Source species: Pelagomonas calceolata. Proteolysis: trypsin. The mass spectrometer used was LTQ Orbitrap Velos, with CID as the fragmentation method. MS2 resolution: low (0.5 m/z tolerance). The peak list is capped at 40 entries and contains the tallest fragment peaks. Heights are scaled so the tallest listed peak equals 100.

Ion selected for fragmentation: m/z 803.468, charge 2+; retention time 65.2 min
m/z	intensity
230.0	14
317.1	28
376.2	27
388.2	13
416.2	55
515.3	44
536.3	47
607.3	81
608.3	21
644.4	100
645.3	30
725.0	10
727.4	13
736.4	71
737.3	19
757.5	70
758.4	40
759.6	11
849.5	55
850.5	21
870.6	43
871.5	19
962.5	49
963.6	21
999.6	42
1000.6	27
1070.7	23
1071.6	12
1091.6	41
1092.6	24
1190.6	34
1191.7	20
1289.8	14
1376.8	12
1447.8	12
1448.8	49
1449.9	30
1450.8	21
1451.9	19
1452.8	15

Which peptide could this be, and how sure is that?
(tmt)-SVVELLEAC(cam)K(tmt), almost certain, 99%

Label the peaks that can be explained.
376.2 is y1, 536.3 is y2, 607.3 is y3, 736.4 is y4, 849.5 is y5, 962.5 is y6, 1091.6 is y7, 1190.6 is y8, 1289.8 is y9, 317.1 is b1, 416.2 is b2, 515.3 is b3, 644.4 is b4, 757.5 is b5, 870.6 is b6, 999.6 is b7, 1070.7 is b8, 388.2 is a2, 608.3 is y3 isotope, 645.3 is b4 isotope, 737.3 is y4 isotope, 758.4 is b5 isotope, 850.5 is y5 isotope, 871.5 is b6 isotope, 963.6 is y6 isotope, 1000.6 is b7 isotope, 1071.6 is b8 isotope, 1092.6 is y7 isotope, 1191.7 is y8 isotope

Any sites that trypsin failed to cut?
Count: 0.

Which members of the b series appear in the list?
b1, b2, b3, b4, b5, b6, b7 and b8.

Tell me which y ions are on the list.
y1, y2, y3, y4, y5, y6, y7, y8 and y9.

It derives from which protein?
NADH dehydrogenase [ubiquinone] flavoprotein 2, mitochondrial (PCAL00307_LOCUS1174, A0A7S4E2R0), residues 234 to 243; number of other genes with the same peptide: 1.